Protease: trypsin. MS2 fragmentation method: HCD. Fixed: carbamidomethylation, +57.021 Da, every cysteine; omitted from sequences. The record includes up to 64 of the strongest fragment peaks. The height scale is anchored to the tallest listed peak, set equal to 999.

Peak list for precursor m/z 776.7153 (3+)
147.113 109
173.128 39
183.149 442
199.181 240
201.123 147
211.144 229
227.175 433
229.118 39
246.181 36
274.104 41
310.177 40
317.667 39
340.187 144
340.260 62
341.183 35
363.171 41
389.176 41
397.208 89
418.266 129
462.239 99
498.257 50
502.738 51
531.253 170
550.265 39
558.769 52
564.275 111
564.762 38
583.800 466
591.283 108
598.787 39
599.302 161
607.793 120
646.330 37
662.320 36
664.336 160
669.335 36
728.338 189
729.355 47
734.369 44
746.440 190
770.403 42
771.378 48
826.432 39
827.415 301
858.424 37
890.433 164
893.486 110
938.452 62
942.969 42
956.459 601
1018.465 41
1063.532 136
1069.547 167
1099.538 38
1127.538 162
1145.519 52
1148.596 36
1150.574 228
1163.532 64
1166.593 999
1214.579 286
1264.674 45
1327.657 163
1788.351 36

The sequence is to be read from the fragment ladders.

Precursor m/z 776.7153 at 3+ works out to 2327.124 Da neutral mass.

The y series goes from the C-terminus, and its starting value is water plus a proton (19.018):
y1 147.113: +128.095 = K
y2 310.177: +163.064 = Y
y3 397.208: +87.031 = S
y4 498.257: +101.049 = T
y5 599.302: +101.045 = T
y6 728.338: +129.036 = E
y7 827.415: +99.077 = V
y8 956.459: +129.044 = E
y9 1069.547: +113.088 = L/I
y10 1166.593: +97.046 = P
Between the last y ion and the whole peptide (MH+): 1161.54 = an unassigned stretch

Reading the b ions from the N-terminus, with a proton (1.007) as the start:
b ion 363.171: +362.164 = an unassigned stretch
b ion 462.239: +99.068 = V
b ion 591.283: +129.044 = E
b ion 662.320: +71.037 = A
b ion 890.433: +228.113 = a gap, perhaps D + L/I, or E + V, or M + P

From b 890.433, y 1166.593 and the neutral mass: 272.11 = an unassigned stretch

That gives [gap 362.164]VEA[gap 228.113][gap 272.11]PLEVETTSYK; these steps do not settle the rest. L stands for leucine or isoleucine, which have the same mass.

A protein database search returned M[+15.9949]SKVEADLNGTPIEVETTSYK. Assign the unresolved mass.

362.164: M[+15.9949]SK, 362.162 by calculation
228.113: DL, 228.111 by calculation
272.11: NGT, 272.112 by calculation
Total: 2327.120 Da calculated, 2327.124 Da from the precursor.

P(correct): 99%
Interpreted peaks:
147.11  y(1) +K
310.18  y(2) +Y
397.21  y(3) +S
498.26  y(4) +T
599.30  y(5) +T
728.34  y(6) +E
827.42  y(7) +V
956.46  y(8) +E
1069.55  y(9) +I
1166.59  y(10) +P
583.80  y(10) 2+
363.17  b(3) +M[+15.9949]SK
462.24  b(4) +V
591.28  b(5) +E
662.32  b(6) +A
389.18  b(7) 2+ +D
890.43  b(8) +L
502.74  b(9) 2+ +N
531.25  b(10) 2+ +G
938.45  y(8)-H2O
1148.60  y(10)-H2O
826.43  b(8)-CH4SO
1145.52  b(11)-NH3
183.15  internal PI-CO
201.12  internal VE-CO
211.14  internal PI
229.12  internal VE
340.19  internal PIE